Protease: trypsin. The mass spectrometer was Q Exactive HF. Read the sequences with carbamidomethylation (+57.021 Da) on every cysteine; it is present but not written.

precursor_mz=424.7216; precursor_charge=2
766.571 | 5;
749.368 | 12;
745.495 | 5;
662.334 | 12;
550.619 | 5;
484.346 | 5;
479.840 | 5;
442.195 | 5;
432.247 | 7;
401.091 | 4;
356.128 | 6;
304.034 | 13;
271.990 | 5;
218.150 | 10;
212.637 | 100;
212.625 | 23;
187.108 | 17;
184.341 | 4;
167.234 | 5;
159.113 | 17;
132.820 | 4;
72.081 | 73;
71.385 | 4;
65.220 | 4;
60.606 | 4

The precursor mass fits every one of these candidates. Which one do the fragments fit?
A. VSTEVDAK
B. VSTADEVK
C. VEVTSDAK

VSTEVDAK (A).

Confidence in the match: 99%
What each peak is: 218.150 y2, 432.247 y4, 662.334 y6, 749.368 y7, 187.108 b2, 159.113 a2, 72.081 Imm-V